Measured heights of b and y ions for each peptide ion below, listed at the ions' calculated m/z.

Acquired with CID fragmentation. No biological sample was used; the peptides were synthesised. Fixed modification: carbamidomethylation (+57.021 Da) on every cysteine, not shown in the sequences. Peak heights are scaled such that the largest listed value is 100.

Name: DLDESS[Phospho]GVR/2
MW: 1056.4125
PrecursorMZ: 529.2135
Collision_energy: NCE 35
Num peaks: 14
175.119 9 y1
229.118 35 b2
274.187 3 y2
331.209 10 y3
344.145 16 b3
357.645 6 y6^2
415.158 17 y7^2
471.700 17 y8^2
473.188 13 b4
498.207 5 y4
585.239 22 y5
714.282 18 y6
829.309 100 y7
883.308 3 b8

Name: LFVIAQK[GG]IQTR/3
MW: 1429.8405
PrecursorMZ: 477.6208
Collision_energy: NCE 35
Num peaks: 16
175.119 1 y1
261.160 26 b2
276.167 3 y2
360.228 8 b3
380.227 4 y5^2
404.225 8 y3
444.257 5 y6^2
457.777 1 b7^2
517.309 7 y4
536.317 23 y8^2
544.349 1 b5
585.851 100 y9^2
659.385 19 y10^2
672.408 1 b6
759.447 3 y5
958.543 1 y7

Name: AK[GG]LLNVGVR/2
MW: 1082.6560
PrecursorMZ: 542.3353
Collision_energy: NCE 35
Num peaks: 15
175.119 5 y1
270.679 19 b4^2
274.187 3 y2
314.182 23 b2
331.209 23 y3
427.266 33 b3
430.277 13 y4
455.279 2 b8^2
506.817 16 y8^2
654.393 4 b5
657.404 52 y6
753.462 14 b6
770.488 100 y7
810.483 1 b7
909.552 7 b8

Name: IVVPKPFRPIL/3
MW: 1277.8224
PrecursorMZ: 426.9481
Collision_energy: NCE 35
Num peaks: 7
213.160 8 b2
312.228 1 b3
435.782 3 y7^2
484.308 8 y8^2
533.842 100 y9^2
583.376 9 y10^2
742.461 2 y6

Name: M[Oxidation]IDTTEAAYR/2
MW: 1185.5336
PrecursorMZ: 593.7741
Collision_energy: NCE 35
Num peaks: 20
175.119 2 y1
261.127 16 b2
338.182 24 y2
355.677 5 y6^2
376.154 16 b3
406.201 1 y7^2
409.219 18 y3
477.201 15 b4
480.257 22 y4
520.256 6 y9^2
578.249 9 b5
609.299 19 y5
707.292 8 b6
710.347 24 y6
778.329 4 b7
811.394 30 y7
849.366 8 b8
926.421 100 y8
1012.429 5 b9
1039.505 4 y9